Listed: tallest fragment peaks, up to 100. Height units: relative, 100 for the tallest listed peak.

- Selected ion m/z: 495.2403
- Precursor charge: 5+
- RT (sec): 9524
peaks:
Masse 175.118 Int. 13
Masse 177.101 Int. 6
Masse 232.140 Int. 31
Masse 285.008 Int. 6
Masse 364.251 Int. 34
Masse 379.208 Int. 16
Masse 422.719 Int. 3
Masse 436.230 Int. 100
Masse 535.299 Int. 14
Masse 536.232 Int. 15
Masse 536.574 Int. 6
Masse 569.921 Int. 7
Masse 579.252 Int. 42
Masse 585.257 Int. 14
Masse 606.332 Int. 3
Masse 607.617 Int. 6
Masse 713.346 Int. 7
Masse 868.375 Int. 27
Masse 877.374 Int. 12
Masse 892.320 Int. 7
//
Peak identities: 175.118 y1 | 232.140 y2 | 379.208 y3 | 436.230 y4 | 535.299 y5 | 606.332 y6 | 877.374 b14^2+ | 585.257 b14^3+ | 892.320 b7-H2O | 868.375 b14-H2O^2+
Best hit: EAC(cam)DRYDVHLIHDEIAVGFGR
Est. probability: 90%
Modified residues: carbamidomethylation on C3
Calculated mass: 2471.1652 Da
Intensity explained: 64%
Backbone bonds with an ion: 7 of 20
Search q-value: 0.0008
Protein match: Adenosylmethionine-8-amino-7-oxononanoate aminotransferase (bioA, Q88D44)
Residues: 243-263
Species: Pseudomonas putida
Observed mass: 2471.165 Da

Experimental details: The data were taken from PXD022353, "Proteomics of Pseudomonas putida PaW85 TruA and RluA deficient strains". Taxon: Pseudomonas putida KT2440. Experimental condition: strain: PaW85 (KT2440 isogenic); material: whole cells; genotype: rluA deletion; medium: M9 glucose + casamino acids; time: mid-log phase. The proteins underwent trypsin digestion. Tandem mass spectra were obtained on LTQ Orbitrap XL.